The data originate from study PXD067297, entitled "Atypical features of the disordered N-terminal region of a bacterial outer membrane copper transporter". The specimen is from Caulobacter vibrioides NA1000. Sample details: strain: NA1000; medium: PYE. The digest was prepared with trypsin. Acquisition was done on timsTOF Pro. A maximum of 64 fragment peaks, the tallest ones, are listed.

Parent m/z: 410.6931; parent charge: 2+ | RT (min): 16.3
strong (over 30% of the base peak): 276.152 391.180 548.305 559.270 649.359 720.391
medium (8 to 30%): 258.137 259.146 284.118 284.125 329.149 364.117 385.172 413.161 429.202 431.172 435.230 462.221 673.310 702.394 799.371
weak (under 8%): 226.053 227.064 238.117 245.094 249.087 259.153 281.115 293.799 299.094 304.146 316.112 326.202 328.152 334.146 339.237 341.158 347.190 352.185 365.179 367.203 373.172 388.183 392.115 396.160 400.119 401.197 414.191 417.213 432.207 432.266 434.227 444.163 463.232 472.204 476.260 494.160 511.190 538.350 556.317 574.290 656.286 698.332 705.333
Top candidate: FNPADEK (confidence 98%)
Modified residues: none; Formula: C36H53N9O13; Precursor error: -5.6 ppm; Explained intensity: 40%; Protein match: Beta-barrel assembly machine (BAM) protein BamE (bamE, A0A0H3C826); Neutral mass: 819.372 Da
Annotation: 245.094 -> b2-NH3, 276.152 -> y2, 284.125 -> internal-PAD, 316.112 -> internal-ADE, 328.152 -> y6-H2O++, 341.158 -> b3-H2O, 373.172 -> y3-H2O, 391.180 -> y3, 413.161 -> internal-PADE, 462.221 -> y4, 559.270 -> y5, 656.286 -> y6-NH3, 673.310 -> y6